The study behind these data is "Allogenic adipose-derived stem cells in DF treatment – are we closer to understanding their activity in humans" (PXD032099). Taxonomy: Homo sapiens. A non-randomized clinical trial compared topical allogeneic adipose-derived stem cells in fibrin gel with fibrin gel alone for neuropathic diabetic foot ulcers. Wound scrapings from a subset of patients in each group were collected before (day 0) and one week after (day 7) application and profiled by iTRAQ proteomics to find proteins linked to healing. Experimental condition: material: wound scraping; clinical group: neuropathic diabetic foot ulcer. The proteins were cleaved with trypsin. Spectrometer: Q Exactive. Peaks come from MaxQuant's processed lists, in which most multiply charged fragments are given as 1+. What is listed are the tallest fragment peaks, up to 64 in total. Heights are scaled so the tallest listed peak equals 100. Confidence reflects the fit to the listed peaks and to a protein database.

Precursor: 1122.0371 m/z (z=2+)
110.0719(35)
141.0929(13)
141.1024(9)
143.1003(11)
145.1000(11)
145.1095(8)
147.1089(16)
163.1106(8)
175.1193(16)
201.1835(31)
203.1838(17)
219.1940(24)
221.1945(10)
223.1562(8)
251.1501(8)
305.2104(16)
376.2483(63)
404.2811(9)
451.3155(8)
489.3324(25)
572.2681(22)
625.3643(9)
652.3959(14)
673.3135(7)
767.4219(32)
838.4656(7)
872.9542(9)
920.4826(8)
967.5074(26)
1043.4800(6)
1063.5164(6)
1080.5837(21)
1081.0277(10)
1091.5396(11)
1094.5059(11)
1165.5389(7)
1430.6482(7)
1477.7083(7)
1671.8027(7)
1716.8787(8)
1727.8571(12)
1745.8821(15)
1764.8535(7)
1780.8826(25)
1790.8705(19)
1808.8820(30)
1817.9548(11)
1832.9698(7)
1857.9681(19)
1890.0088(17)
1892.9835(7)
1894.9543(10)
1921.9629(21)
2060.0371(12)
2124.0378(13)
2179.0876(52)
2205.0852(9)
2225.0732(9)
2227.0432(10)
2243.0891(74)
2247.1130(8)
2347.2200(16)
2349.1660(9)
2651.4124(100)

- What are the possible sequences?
  [iTRAQ8plex]-ALYDAELSQM[Oxidation]QTHISDT 99%

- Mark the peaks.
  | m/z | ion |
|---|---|
| 110.07 | H immonium |
| 305.21 | tag ion |
| 376.25 | b1 |
| 489.33 | b2 |
| 572.27 | y5 |
| 652.40 | b3 |
| 673.31 | y6 |
| 767.42 | b4 |
| 838.47 | b5 |
| 967.51 | b6 |
| 1080.58 | b7 |
| 1671.80 | b12 |
| 1780.88 | a13 |
| 1790.87 | b13-H2O |
| 1808.88 | b13 |
| 1857.97 | b14-CH4SO |
| 1921.96 | b14 |
| 2124.04 | b16 |
| 2243.09 | p |

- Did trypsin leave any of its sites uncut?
  The peptide contains none.